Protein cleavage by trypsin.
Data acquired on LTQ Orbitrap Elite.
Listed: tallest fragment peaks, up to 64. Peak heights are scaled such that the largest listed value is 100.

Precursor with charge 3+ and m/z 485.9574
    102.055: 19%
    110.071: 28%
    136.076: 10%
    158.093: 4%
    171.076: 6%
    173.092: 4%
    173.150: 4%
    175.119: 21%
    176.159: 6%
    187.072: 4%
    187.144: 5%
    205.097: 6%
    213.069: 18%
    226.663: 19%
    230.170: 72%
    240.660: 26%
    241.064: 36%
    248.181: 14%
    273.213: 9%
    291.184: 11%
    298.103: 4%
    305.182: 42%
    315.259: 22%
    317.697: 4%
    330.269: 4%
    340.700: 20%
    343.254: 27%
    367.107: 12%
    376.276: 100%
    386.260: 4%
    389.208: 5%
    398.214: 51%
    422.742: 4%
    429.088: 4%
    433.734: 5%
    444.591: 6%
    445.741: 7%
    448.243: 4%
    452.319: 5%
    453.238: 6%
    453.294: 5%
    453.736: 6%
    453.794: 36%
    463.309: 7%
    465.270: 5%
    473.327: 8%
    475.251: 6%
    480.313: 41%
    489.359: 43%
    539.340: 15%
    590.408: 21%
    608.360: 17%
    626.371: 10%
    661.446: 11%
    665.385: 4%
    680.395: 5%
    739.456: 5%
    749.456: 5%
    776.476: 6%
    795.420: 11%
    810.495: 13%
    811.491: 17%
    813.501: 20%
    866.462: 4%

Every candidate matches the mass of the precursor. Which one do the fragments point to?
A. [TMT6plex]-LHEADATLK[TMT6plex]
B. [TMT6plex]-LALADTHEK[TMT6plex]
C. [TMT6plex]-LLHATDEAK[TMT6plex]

A, sequence [TMT6plex]-LHEADATLK[TMT6plex]. Matched b and y ions stand at 15 for A, 2 for B and 2 for C.

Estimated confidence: 0.99
Annotated peaks:
- imm E, 102.06
- imm H, 110.07
- internal AT, 173.09
- internal AD, 187.07
- tag ion, 230.17
- b2 2+, 240.66
- b3 2+, 305.18
- a1, 315.26
- b4 2+, 340.70
- b1, 343.25
- y1, 376.28
- b5-H2O 2+, 389.21
- b5 2+, 398.21
- b6 2+, 433.73
- a2, 452.32
- b7-H2O 2+, 475.25
- b2, 480.31
- y2, 489.36
- y3, 590.41
- y4, 661.45
- b4, 680.40
- y5, 776.48
- b5, 795.42
- b6, 866.46